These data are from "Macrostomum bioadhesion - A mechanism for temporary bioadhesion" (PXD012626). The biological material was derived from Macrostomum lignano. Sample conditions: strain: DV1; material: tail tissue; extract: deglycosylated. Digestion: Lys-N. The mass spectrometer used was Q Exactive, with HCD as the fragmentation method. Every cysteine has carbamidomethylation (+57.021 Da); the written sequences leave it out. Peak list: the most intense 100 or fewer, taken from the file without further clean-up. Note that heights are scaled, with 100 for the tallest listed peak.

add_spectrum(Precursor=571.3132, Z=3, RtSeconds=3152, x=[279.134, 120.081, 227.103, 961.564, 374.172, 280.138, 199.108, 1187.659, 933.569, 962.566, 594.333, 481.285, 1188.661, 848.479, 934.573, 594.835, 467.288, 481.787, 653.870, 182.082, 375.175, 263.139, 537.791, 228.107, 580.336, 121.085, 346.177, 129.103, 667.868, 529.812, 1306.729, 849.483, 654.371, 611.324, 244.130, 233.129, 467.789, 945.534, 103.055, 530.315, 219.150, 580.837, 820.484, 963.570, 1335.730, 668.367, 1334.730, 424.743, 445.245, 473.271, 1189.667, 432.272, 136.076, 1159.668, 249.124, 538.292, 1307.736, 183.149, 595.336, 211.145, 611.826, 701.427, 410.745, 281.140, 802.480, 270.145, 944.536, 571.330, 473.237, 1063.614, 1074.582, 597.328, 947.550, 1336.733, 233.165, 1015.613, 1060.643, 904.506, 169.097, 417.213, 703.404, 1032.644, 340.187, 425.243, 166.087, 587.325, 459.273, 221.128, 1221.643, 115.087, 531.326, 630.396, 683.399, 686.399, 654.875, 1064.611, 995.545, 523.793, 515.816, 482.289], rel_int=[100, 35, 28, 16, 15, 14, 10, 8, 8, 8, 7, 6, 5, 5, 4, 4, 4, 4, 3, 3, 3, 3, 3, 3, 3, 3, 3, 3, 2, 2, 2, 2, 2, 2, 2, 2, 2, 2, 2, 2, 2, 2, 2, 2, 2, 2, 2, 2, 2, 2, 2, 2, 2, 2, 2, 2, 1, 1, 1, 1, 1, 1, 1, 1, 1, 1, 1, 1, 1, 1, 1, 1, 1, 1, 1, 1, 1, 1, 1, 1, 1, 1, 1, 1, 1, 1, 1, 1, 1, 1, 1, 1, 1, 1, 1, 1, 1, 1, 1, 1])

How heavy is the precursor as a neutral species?
1710.918 Da, obtained as 3 × (m/z − 1.00728).

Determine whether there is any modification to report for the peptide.
No, nothing to report.

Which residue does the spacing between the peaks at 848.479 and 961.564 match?
The peaks are 113.085 apart, matching leucine or isoleucine (L/I) with residue mass 113.084.

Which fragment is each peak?
120.08  imm(F)
121.09  imm(F) isotope
136.08  imm(Y)
169.10  int(PA)
182.08  y(1)
183.15  int(LP-28)
199.11  int(PE-28)
211.15  int(LP)
221.13  int(TF-28)
227.10  int(PE)
228.11  int(PE) isotope
249.12  int(TF)
270.15  int(PAT)
279.13  y(2)
280.14  y(2) isotope
281.14  y(2) 2nd isotope
340.19  int(LPE)
374.17  int(PEF)
375.18  int(PEF) isotope
417.21  int(PATF)
424.74  b(7)^2+
425.24  b(7)^2+ isotope
432.27  b(3)
473.24  int(PEFV)
481.29  b(8)^2+
481.79  b(8)^2+ isotope
482.29  b(8)^2+ 2nd isotope
529.81  b(9)^2+
530.32  b(9)^2+ isotope
594.33  b(10)^2+
594.84  b(10)^2+ isotope
595.34  b(10)^2+ 2nd isotope
667.87  b(11)^2+
668.37  b(11)^2+ isotope
683.40  b(6)-18
820.48  a(7)
848.48  b(7)
849.48  b(7) isotope
933.57  a(8)
934.57  a(8) isotope
944.54  b(8)-17
961.56  b(8)
962.57  b(8) isotope
963.57  b(8) 2nd isotope
1159.67  a(10)
1187.66  b(10)
1188.66  b(10) isotope
1189.67  b(10) 2nd isotope
1306.73  a(11)
1307.74  a(11) isotope
1334.73  b(11)
1335.73  b(11) isotope
1336.73  b(11) 2nd isotope

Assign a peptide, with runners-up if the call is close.
KFRPATFLPEFVPY, very strong

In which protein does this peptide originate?
Leucine-rich repeat protein (A0A1I8HRG4), residues 293 to 306 (other genes whose proteins hold it: 3).